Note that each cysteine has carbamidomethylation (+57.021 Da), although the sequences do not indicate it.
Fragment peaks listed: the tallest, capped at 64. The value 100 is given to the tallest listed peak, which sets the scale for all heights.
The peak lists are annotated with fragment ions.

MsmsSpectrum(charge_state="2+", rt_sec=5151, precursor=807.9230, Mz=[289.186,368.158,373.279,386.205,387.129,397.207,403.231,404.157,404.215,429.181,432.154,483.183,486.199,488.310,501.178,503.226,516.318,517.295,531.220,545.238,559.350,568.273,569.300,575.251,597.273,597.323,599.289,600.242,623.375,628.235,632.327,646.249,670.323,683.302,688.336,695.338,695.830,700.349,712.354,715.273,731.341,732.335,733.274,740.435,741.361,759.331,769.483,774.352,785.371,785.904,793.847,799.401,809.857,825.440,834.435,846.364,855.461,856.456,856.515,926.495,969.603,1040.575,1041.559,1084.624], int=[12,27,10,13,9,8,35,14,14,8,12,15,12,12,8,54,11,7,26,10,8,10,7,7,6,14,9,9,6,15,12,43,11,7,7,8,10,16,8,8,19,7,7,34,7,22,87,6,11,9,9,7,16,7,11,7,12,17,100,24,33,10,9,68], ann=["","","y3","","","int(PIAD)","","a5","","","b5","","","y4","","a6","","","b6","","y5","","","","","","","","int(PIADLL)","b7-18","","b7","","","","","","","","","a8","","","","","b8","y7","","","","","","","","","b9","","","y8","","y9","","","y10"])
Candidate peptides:
1. YGD(-18.01)GGVDISPIADLLK (medium, 80%)
2. anything else (very low, 20%)
Observed mass: 1613.831 Da

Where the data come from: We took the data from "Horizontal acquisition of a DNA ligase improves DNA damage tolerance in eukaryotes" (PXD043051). Sample organism: Adineta vaga. Sample details: material: whole animal soluble protein extract. Protease for the digest: trypsin. MS used: timsTOF Pro.